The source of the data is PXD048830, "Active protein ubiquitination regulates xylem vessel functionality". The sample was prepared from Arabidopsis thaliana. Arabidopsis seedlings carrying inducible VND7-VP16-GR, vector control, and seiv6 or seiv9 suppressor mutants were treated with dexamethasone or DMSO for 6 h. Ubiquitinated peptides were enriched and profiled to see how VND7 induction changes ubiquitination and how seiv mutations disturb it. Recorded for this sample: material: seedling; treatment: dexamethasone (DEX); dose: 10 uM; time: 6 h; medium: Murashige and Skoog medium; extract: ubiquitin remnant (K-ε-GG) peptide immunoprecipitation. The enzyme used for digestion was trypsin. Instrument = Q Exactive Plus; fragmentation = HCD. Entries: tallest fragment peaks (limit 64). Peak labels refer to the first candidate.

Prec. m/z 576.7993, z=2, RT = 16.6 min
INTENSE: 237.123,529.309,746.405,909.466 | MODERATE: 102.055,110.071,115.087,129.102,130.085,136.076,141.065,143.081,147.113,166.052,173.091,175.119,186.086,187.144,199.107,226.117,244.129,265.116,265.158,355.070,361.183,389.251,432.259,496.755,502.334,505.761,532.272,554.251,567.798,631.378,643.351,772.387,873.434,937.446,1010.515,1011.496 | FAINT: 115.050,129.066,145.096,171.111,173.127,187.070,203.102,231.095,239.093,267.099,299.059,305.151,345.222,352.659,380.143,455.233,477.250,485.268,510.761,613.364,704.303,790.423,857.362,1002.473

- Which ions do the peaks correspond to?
  m/z 746.405: y5
m/z 909.466: y6
m/z 237.123: int TY-CO
m/z 143.081: b2
m/z 389.251: y2
m/z 136.076: imm Y
m/z 1010.515: y7
m/z 115.087: a2
m/z 244.129: b3
m/z 129.102: y1-H2O
m/z 496.755: y7-H2O++
m/z 631.378: y4
m/z 502.334: y3
m/z 147.113: y1
m/z 505.761: y7++
m/z 567.798: precursor-H2O++
m/z 532.272: y8-H2O++
m/z 226.117: b3-H2O
m/z 102.055: imm E
m/z 130.085: y1-NH3
m/z 173.091: int AT
m/z 265.116: int TY
m/z 455.233: y6++
m/z 145.096: int AT-CO
m/z 380.143: int TYD
m/z 613.364: y4-H2O

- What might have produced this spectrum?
  1. AATYDEIK(gg)K (99%)

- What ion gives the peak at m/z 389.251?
  m/z 389.251 is due to y2, that is, the last 2 residues (KK), charge 1+.

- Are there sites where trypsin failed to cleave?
  None were missed.